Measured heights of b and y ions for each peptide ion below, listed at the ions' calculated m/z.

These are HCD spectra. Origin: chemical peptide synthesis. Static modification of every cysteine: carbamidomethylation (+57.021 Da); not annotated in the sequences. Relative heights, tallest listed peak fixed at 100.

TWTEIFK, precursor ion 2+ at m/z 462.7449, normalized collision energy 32
147.113 16.4 = y1
288.134 26.1 = b2
294.181 50.1 = y2
407.265 22.5 = y3
412.221 1.2 = y6++
518.225 1.0 = b4
536.308 10.7 = y4
631.309 1.1 = b5
637.356 100.0 = y5
823.435 14.0 = y6

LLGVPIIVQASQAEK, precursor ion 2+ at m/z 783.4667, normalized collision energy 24
147.113 1.0 = y1
227.175 14.7 = b2
276.155 0.5 = y2
284.197 29.5 = b3
347.193 0.9 = y3
383.265 28.9 = b4
475.251 0.7 = y4
480.318 1.6 = b5
487.269 0.2 = y9++
562.283 2.4 = y5
592.338 45.8 = y11++
593.402 1.9 = b6
633.320 2.3 = y6
641.872 1.7 = y12++
670.383 1.0 = y13++
706.486 1.9 = b7
726.925 0.8 = y14++
761.379 5.0 = y7
805.555 0.5 = b8
860.447 7.7 = y8
933.613 0.4 = b9
973.531 6.1 = y9
1004.650 0.3 = b10
1086.615 1.9 = y10
1091.682 0.2 = b11
1183.668 100.0 = y11
1282.737 0.4 = y12
1339.758 5.5 = y13
1419.821 0.2 = b14

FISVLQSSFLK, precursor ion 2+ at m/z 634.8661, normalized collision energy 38
147.113 64.4 = y1
260.197 30.1 = y2
261.160 73.4 = b2
348.192 26.5 = b3
407.265 23.7 = y3
494.297 28.3 = y4
581.329 47.6 = y5
709.388 41.2 = y6
822.472 61.5 = y7
921.540 12.0 = y8
1008.572 100.0 = y9

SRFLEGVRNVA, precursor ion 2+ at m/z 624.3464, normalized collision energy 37
189.123 7.5 = y2
244.140 31.2 = b2
303.166 1.5 = y3
345.682 2.1 = b6++
391.209 7.2 = b3
395.216 2.4 = b7++
459.267 25.5 = y4
473.267 55.5 = b8++
504.293 13.2 = b4
530.288 40.4 = b9++
558.336 6.0 = y5
579.823 11.9 = b10++
580.830 8.3 = y10++
615.357 100.0 = y6
633.336 47.6 = b5
690.357 36.9 = b6
744.400 62.0 = y7
789.425 31.7 = b7
857.484 52.2 = y8
945.526 2.5 = b8
1004.552 82.2 = y9

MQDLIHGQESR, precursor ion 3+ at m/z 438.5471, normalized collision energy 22
175.119 1.6 = y1
260.106 16.0 = b2
262.151 9.5 = y2
357.170 25.1 = y6++
369.684 2.4 = b6++
375.133 4.0 = b3
391.194 2.0 = y3
413.712 9.1 = y7++
470.254 10.9 = y8++
488.217 1.2 = b4
519.252 4.6 = y4
527.767 100.0 = y9++
576.274 21.6 = y5
591.797 63.7 = y10++
713.333 13.6 = y6
826.417 2.9 = y7

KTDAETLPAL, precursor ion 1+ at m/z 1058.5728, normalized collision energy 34
230.150 6.5 = b2
300.192 27.4 = y3
345.177 12.9 = b3
413.276 5.8 = y4
416.214 8.8 = b4
545.257 32.5 = b5
646.304 32.8 = b6
759.388 100.0 = b7
856.441 4.6 = b8
927.478 5.4 = b9

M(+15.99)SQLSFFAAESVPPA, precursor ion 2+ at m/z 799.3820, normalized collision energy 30
187.108 22.0 = y2
235.075 0.7 = b2
284.160 100.0 = y3
363.133 2.5 = b3
476.217 3.7 = b4
563.249 1.5 = b5
710.318 1.6 = b6
857.386 2.4 = b7
928.423 2.9 = b8
999.460 1.7 = b9
1128.503 2.0 = b10
1215.535 0.7 = b11